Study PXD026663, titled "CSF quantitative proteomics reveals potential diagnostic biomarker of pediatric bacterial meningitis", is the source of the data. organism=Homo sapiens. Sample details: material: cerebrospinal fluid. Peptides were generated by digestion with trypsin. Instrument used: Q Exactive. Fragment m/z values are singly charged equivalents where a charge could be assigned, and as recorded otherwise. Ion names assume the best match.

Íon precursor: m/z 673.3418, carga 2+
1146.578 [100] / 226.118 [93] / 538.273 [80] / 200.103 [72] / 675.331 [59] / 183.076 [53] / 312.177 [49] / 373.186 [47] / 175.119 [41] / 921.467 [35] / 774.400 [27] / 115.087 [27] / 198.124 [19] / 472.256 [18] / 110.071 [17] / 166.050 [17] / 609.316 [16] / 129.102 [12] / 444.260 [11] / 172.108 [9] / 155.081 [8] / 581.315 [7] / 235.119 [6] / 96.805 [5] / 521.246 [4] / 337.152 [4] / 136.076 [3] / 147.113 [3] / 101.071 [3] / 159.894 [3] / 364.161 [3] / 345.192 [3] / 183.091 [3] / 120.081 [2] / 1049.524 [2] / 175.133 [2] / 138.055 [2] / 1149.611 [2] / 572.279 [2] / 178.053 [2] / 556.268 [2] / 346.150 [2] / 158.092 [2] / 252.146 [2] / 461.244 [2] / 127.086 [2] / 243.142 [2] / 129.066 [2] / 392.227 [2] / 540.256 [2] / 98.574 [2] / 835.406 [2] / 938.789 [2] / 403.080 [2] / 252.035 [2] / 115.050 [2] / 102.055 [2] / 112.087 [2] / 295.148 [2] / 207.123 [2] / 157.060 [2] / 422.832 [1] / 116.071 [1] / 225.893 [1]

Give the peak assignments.
y1 = 175.119 | y2 = 312.177 | y4 = 538.273 | y5 = 675.331 | y6 = 774.400 | y7 = 921.467 | y8 = 1049.524 | y9 = 1146.578 | b2 = 200.103 | b5 = 572.279 | y1-NH3 = 158.092 | y2-NH3 = 295.148 | y4-NH3 = 521.246 | b2-NH3 = 183.076 | a2 = 172.108 | internal QP-CO = 198.124 | internal HP-CO = 207.123 | internal QP = 226.118 | internal HP = 235.119 | internal HPE-H2O = 346.150 | internal HPE = 364.161 | internal PQF = 373.186 | internal PQFV = 472.256 | internal PQFVH = 609.316 | imm Q = 101.071 | imm E = 102.055 | imm H = 110.071 | imm R-NH3 = 112.087 | imm F = 120.081

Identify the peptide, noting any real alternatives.
AQPQFVHPEHR
Match confidence: 99%

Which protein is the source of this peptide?
Calsyntenin-1 (CLSTN1, O94985), residues 827 to 837.